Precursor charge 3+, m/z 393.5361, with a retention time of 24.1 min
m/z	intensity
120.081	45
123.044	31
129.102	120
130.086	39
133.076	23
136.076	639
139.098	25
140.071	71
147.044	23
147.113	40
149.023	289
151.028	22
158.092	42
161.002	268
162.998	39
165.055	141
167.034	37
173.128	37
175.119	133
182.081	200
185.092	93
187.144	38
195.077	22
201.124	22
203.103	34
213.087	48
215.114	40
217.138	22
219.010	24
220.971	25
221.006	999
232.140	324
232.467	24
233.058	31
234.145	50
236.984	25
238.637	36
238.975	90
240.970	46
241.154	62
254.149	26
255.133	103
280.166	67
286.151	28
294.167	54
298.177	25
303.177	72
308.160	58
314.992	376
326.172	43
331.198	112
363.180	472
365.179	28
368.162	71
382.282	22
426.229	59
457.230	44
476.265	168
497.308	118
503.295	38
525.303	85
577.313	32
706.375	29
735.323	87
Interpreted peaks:
147.113 → y1
234.145 → y2
331.198 → y3
294.167 → b2
457.230 → b3
735.323 → b5
368.162 → b5++
129.102 → y1-H2O
130.086 → y1-NH3
136.076 → imm(Y)
Sequences that fit:
#1 RHYYDIPSK (99%)
Modifications: none | Theoretical neutral mass: 1177.5880 Da | Mass error: -1.3 ppm | Intensity explained: 19% | Cleavages seen: 6 of 8 | Source protein: 3-hydroxyacyl-CoA dehydrogenase (GCM10007049_11080, A0A918PRJ7) | Position in protein: 451-459 | Protein's organism: Echinicola pacifica

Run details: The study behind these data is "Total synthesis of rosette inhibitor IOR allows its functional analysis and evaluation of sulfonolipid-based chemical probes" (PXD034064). Digestion enzyme: trypsin.